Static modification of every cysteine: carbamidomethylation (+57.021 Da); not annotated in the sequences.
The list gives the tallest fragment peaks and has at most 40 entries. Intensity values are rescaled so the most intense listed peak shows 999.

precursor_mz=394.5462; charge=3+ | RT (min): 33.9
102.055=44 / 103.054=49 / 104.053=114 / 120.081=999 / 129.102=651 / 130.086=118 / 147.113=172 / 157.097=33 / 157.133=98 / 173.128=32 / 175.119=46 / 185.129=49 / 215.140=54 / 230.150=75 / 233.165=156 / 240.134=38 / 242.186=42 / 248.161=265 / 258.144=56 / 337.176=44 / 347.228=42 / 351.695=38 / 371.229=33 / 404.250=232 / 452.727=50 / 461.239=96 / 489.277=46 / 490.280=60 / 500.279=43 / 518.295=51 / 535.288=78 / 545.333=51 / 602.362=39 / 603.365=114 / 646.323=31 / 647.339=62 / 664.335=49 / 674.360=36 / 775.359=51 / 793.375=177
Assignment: FLKEEMGVTK, 99%
Modifications: none
Share of listed intensity explained: 82%
Order not shown by the fragments: F1-L2
Annotation:
  102.055 E immonium
  104.053 M immonium
  120.081 F immonium
  129.102 y1-H2O
  130.086 y1-NH3
  147.113 y1
  157.097 int. GV
  230.150 y2-H2O
  233.165 a2
  240.134 int. KE-H2O
  242.186 int. LK
  248.161 y2
  258.144 int. KE
  347.228 y3
  371.229 int. LKE
  404.250 y4
  452.727 y8-NH3++
  461.239 y8++
  518.295 b4
  535.288 y5
  646.323 y6-H2O
  647.339 b5
  664.335 y6
  775.359 y7-H2O
  793.375 y7

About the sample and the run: Digested with trypsin.